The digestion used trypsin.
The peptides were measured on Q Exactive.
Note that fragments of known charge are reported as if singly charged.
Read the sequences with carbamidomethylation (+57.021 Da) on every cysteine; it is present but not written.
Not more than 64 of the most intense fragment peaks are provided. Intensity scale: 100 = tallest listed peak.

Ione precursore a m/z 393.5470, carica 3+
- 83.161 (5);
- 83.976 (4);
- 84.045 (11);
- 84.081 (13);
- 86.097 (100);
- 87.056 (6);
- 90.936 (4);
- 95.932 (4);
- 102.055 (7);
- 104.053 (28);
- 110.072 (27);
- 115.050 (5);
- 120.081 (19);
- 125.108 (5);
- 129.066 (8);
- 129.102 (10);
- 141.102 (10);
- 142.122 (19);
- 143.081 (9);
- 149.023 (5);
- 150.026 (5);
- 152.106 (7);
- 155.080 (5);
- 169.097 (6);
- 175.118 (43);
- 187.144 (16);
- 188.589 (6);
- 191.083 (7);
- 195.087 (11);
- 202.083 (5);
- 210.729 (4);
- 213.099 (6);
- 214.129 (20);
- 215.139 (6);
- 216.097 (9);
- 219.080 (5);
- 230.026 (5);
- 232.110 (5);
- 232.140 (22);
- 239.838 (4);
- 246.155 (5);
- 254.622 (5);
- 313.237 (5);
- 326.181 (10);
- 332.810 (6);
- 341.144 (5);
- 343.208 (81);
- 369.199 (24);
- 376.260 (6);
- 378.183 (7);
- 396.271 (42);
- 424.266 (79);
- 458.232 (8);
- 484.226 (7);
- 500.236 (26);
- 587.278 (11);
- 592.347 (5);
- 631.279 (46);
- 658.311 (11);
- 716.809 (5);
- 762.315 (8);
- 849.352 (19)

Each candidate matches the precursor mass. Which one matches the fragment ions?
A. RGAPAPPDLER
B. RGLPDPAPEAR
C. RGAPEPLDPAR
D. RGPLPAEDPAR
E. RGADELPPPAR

D, which is RGPLPAEDPAR.

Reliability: confident
Explained peaks:
| m/z | ion |
|---|---|
| 84.045 | imm(E-H2O) |
| 86.097 | imm(L/I) |
| 102.055 | imm(E) |
| 141.102 | internal PA-CO |
| 155.080 | internal GP |
| 169.097 | internal PA |
| 175.118 | y1 |
| 214.129 | b2 |
| 246.155 | y2 |
| 326.181 | y3-NH3 |
| 343.208 | y3 |
| 378.183 | y7(2+) |
| 396.271 | a4 |
| 424.266 | b4 |
| 458.232 | y4 |
| 587.278 | y5 |
| 592.347 | b6 |
| 658.311 | y6 |